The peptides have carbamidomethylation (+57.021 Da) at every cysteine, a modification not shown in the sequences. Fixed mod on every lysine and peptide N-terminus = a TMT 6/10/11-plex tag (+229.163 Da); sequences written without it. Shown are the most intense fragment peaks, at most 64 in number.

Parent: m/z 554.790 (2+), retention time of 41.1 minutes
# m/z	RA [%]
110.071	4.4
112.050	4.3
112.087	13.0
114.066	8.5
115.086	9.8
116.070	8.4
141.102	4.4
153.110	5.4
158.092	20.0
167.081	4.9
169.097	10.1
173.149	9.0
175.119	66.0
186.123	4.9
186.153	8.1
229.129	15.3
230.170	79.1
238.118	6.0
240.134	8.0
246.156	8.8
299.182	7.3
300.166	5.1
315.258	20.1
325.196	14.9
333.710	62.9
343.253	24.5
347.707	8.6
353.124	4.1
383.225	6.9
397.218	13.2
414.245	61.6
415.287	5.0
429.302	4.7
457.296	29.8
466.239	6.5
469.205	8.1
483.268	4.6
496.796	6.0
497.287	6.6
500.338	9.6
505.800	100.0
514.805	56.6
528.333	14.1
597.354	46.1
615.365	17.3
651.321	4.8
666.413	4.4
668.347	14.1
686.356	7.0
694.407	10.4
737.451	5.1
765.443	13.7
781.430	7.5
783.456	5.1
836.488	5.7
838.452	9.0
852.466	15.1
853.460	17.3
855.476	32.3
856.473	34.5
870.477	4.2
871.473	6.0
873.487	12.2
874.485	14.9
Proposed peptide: LNAS(+79.97)PAAR
Probability: 99%
Not ruled out: -
Intensity explained: 57%
Source protein: Transcription factor 20 (TCF20, Q9UGU0)
Assigned peaks:
prec-H3PO4^2	505.80
intact tag	230.17
y1	175.12
y4	414.25
b4-H3PO4	597.35
b2	457.30
b1	343.25
a1	315.26
y1-NH3	158.09
y2-NH3	229.13
y7-H3PO4	668.35
b3	528.33
b6-H3PO4	765.44
y4-NH3	397.22
imm R-NH3	112.09
b5-H3PO4	694.41
internal PA	169.10
a3	500.34
y2	246.16
internal PAA	240.13
y3-H2O	299.18
b7-H3PO4	836.49
y3-NH3	300.17
a2	429.30
y5-H3PO4	483.27
internal PA-CO	141.10

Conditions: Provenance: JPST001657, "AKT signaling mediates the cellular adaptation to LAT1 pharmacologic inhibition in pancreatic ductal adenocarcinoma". Sample source (organism): Homo sapiens. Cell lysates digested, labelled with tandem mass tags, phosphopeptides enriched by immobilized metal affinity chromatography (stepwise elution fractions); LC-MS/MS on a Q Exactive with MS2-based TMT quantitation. Protease: trypsin. Measurements were performed with Q Exactive as the instrument.